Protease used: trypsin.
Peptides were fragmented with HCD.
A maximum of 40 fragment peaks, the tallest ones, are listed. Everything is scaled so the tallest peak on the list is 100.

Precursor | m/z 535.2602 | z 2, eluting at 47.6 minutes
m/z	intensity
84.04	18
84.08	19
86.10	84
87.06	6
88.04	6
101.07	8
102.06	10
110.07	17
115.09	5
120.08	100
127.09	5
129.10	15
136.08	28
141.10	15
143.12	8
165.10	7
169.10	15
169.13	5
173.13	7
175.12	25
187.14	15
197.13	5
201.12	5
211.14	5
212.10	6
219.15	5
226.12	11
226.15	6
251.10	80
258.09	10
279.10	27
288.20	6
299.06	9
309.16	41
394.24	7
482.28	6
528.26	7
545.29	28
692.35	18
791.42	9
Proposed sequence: DYVFPC[Carbamidomethyl]LR
Confidence: 0.99
Formula: C49H72N12O13S
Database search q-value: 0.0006
Order not shown by the fragments: D1-Y2, P5-C6
Annotation: 175.12 is y1 | 288.20 is y2 | 545.29 is y4 | 692.35 is y5 | 791.42 is y6 | 279.10 is b2 | 528.26 is y4-NH3 | 88.04 is a1 | 251.10 is a2 | 258.09 is internal-PC[Carbamidomethyl] | 86.10 is imm. L/I | 120.08 is imm. F | 136.08 is imm. Y